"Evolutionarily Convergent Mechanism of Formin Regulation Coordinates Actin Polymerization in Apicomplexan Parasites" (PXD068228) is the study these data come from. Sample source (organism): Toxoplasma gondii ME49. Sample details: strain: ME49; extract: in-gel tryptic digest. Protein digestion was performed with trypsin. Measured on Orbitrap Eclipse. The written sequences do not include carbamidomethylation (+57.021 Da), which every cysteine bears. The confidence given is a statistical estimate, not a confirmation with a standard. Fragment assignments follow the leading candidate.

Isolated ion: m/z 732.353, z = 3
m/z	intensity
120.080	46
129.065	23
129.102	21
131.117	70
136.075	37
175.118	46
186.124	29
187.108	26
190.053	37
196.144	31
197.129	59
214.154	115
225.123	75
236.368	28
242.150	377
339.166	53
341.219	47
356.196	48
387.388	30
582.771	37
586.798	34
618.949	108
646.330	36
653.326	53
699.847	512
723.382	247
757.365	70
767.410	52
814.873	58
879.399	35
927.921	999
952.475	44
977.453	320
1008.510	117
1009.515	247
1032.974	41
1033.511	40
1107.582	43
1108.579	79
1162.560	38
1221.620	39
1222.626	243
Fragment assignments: 175.118 y1; 586.798 y8(2+); 699.847 y10(2+); 757.365 y11(2+); 814.873 y12(2+); 879.399 y13(2+); 927.921 y14(2+); 618.949 y14(3+); 977.453 y15(2+); 242.150 b2; 341.219 b3; 1032.974 y16-NH3(2+); 225.123 b2-NH3; 214.154 a2; 197.129 internal VP; 136.075 imm(Y)
Leading candidate: LQVPEDDPERLEYLCYR (prob. 0.99)
Molecular formula: C96H147N25O32S | Theoretical neutral mass: 2194.0365 Da | Explained intensity: 63% | Order taken from the database: L1-Q2, P8-E9, R10-Y16